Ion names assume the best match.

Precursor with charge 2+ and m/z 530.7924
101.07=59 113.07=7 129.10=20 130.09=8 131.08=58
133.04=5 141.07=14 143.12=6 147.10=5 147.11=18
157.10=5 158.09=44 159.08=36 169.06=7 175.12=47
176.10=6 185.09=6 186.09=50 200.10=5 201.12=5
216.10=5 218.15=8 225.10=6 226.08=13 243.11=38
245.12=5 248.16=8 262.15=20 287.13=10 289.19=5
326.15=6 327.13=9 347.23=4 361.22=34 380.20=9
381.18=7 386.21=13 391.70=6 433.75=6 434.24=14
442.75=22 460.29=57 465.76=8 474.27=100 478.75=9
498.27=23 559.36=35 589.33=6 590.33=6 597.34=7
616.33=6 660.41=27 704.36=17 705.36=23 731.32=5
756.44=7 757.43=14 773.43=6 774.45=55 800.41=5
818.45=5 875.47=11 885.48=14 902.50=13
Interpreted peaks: 101.07 imm Q | 131.08 a2 | 141.07 b2-H2O | 158.09 y1-NH3 | 159.08 b2 | 175.12 y1 | 200.10 int. AQ | 201.12 int. TV | 216.10 int. NT | 243.11 int. QN | 245.12 y2-NH3 | 262.15 y2 | 287.13 b3 | 361.22 y3 | 442.75 y8-H2O(2+) | 460.29 y4 | 559.36 y5 | 660.41 y6 | 756.44 y7-H2O | 757.43 y7-NH3 | 774.45 y7 | 885.48 y8-NH3 | 902.50 y8
Match: SAQNTVVVSR
Probability: 0.99
Other possibilities: nothing close
Chemical formula: C43H77N15O16 | Theoretical neutral mass: 1059.5673 Da | Cleavages seen: 8 of 9 | Cleavage: one end was not made by the enzyme | Order taken from the database: S1-A2

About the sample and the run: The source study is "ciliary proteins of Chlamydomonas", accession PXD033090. organism=Chlamydomonas reinhardtii. Conditions of this sample: strain: 21gr (CC-1690, mt+); genotype: wild type; material: cilia. The sample was digested using trypsin. Setup: Q Exactive HF, HCD.